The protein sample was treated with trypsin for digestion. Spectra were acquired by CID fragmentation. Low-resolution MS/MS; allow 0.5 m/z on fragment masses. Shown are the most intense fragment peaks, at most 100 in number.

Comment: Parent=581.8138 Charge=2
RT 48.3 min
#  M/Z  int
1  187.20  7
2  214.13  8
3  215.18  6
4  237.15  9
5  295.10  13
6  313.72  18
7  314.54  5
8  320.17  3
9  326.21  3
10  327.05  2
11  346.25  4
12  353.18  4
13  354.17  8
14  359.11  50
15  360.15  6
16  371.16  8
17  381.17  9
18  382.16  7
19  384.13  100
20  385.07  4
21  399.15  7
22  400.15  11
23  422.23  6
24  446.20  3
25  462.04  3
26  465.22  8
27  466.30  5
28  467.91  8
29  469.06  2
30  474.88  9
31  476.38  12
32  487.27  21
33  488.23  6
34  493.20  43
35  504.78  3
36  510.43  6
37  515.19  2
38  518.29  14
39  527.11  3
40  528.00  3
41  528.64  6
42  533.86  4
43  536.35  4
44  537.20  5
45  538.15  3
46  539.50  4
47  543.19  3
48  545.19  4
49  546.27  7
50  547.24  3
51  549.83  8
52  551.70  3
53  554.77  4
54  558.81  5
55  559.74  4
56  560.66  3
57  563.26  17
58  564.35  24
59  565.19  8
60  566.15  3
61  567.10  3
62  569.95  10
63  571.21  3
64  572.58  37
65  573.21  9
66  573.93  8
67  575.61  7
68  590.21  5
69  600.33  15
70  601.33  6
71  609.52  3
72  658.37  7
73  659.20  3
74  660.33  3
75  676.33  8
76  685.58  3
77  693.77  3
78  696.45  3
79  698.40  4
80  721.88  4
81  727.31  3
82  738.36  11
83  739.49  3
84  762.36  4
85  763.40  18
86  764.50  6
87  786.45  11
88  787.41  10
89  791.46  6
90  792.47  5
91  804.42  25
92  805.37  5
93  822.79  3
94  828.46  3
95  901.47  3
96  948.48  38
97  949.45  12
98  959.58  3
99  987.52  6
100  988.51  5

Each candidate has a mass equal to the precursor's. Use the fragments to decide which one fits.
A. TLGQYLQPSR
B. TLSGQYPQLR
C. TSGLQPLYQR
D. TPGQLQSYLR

Answer: A, TLGQYLQPSR. b and y ions with a match: 15 for A, 8 for B, 7 for C and 3 for D.

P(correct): 99%
Assignments:
359.11,y3
948.48,y8
572.58,prec-H2O++
804.42,b7
487.27,y4
763.40,y6
563.26,b5
600.33,y5
949.45,y8 13C
786.45,b7-H2O
400.15,b4
474.88,y8++
676.33,b6
546.27,b5-NH3
658.37,b6-H2O
187.20,a2
601.33,y5 13C
764.50,y6 13C
488.23,y4 13C
360.15,y3 13C
805.37,b7 13C
547.24,b5-NH3 13C
659.20,b6-H2O 13C
901.47,b8